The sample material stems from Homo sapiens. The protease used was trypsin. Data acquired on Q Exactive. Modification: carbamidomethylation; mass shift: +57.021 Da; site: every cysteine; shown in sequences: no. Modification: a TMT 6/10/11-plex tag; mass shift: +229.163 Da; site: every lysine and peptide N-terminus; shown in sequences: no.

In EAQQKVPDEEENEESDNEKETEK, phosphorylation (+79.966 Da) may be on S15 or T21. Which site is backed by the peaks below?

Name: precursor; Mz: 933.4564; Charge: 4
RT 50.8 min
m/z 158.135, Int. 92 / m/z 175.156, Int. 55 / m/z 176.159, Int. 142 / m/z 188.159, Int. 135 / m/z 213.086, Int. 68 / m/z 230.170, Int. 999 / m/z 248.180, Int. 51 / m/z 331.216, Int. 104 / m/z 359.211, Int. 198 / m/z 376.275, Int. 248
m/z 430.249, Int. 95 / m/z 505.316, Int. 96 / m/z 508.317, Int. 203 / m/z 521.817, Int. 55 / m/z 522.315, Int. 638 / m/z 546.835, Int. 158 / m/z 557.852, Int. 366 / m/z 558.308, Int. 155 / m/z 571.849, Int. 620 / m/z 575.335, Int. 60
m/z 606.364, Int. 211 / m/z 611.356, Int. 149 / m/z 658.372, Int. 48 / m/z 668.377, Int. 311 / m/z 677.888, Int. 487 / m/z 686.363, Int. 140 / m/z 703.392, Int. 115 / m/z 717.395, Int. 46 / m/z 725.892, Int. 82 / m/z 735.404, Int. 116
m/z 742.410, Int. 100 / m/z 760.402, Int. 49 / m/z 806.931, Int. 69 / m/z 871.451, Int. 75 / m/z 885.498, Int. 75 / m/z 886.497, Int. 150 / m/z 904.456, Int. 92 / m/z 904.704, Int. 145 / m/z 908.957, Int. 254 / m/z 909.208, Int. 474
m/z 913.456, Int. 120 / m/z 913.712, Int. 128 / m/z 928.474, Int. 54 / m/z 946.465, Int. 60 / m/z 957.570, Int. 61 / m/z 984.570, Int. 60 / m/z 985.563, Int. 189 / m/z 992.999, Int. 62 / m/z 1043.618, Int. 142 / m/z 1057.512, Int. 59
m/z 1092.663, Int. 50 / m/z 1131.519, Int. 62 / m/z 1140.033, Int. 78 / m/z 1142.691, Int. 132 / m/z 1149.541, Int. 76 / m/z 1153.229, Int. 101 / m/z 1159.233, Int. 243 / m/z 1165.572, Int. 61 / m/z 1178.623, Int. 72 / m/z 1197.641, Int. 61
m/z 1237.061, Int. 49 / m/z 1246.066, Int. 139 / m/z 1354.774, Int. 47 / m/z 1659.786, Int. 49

Agreement with y_5++ at 546.835, y_3 at 606.364 and y_7++ at 668.377 is found for S15 but not for T21. S15 bears the modification, and the peptide is EAQQKVPDEEENEES[Phospho]DNEKETEK.

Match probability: 99%
Peak assignments: {"376.275": "y_1", "505.316": "y_2", "606.364": "y_3", "735.404": "y_4", "1092.663": "y_5", "546.835": "y_5++", "611.356": "y_6++", "668.377": "y_7++", "725.892": "y_8++", "359.211": "b_1", "430.249": "b_2", "558.308": "b_3", "686.363": "b_4", "1043.618": "b_5", "522.315": "b_5++", "1142.691": "b_6", "571.849": "b_6++", "1354.774": "b_8", "677.888": "b_8++", "742.410": "b_9++", "806.931": "b_10++", "871.451": "b_11++", "928.474": "b_12++", "992.999": "b_13++", "1057.512": "b_14++", "717.395": "y_4-H2O", "760.402": "y_9-H3PO4++", "946.465": "y_12-H3PO4++", "1140.033": "y_15-H3PO4++", "1246.066": "y_17-H3PO4++", "1149.541": "b_16-H3PO4++", "331.216": "a_1", "658.372": "a_4", "908.957": "precursor-H3PO4++++", "213.086": "int(PD)", "230.170": "tag ion", "909.208": "precursor-H3PO4++++ isotope"}